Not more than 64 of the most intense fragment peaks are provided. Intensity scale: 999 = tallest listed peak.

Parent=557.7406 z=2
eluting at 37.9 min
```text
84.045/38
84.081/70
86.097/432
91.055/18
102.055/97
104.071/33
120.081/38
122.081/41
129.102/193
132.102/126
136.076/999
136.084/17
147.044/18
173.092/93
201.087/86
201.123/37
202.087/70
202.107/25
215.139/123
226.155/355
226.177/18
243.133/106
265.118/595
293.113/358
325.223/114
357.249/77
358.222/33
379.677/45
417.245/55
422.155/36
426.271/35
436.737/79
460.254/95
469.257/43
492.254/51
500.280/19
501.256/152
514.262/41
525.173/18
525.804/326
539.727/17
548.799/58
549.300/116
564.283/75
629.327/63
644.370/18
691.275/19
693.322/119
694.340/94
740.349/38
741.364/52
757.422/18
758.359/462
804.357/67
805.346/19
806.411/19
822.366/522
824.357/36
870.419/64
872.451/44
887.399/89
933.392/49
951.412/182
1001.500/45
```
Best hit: YEEEM[Oxidation]REL, 99%
PTMs: oxidation on M5
Chemical formula: C46H71N11O19S
Calculated monoisotopic mass: 1113.4648 Da
Error: +1.6 ppm
Matched intensity: 53%
Backbone bonds with an ion: 6 of 7
Species: Homo sapiens
Peak labels:
84.045	imm. E-H2O
86.097	imm. L/I
102.055	imm. E
132.102	y1+
136.076	imm. Y
243.133	y2-H2O+
265.118	a2+
293.113	b2+
417.245	y3+
422.155	b3+
500.280	y4-CH4SO+
564.283	y4+
629.327	y5-CH4SO+
693.322	y5+
804.357	y6-H2O+
805.346	y6-NH3+
822.366	y6+
933.392	y7-H2O+
951.412	y7+

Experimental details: Material from Homo sapiens was analysed. Conditions of this sample: strain: HMy2.C1R transfected with HLA-B*40:02; material: B lymphoblastoid cells; extract: HLA class I-bound peptides (W6/32 immunoaffinity, acid elution). Enzyme: none (no digestion step). Instrument: Q Exactive (fragmentation by HCD).